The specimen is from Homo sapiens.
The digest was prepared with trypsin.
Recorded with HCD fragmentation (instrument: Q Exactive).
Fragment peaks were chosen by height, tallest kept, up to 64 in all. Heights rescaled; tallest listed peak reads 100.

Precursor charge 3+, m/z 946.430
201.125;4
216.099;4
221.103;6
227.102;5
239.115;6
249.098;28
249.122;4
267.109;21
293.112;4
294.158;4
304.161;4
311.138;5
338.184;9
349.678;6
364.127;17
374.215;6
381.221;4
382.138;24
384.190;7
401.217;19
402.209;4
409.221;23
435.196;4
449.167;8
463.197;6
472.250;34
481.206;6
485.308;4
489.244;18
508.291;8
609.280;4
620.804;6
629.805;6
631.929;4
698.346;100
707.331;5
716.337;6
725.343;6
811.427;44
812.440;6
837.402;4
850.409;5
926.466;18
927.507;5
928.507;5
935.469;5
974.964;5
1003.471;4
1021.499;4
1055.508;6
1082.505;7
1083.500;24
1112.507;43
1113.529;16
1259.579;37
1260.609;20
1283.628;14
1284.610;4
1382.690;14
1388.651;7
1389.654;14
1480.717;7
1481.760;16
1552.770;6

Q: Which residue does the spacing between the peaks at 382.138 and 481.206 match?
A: gap=99.068; residue=valine (V); residue mass=99.068

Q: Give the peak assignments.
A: 304.161: y2 +ER, 401.217: y3 +P, 472.250: y4 +A, 698.346: y6 +PE, 349.678: y6^2+, 811.427: y7 +I, 926.466: y8 +D, 1055.508: y9 +E, 1112.507: y10 +G, 1259.579: y11 +F, 1388.651: y12 +E, 267.109: b2 +EH, 382.138: b3 +D, 481.206: b4 +V, 725.343: b12^2+, 384.190: y3-NH3, 249.098: b2-H2O, 364.127: b3-H2O, 463.197: b4-H2O, 716.337: b12-H2O^2+, 239.115: a2, 227.102: internal PE, 249.122: internal TF, 293.112: internal YE, 311.138: internal FY, 449.167: internal FGED, 485.308: internal VKKE

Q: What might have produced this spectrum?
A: EHDVKKEDGTFYEFGEDIPEAPER
How sure: 0.99

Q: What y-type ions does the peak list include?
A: y2, y3, y4, y6, y7, y8, y9, y10, y11 and y12.

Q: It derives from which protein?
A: Asparagine--tRNA ligase, cytoplasmic (NARS1, O43776), residues 402 to 425.

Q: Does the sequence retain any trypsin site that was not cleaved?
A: 2 in total, after K5 and K6.

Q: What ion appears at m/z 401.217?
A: The signal at m/z 401.217 corresponds to y3, namely the last 3 residues (PER), charge 1+.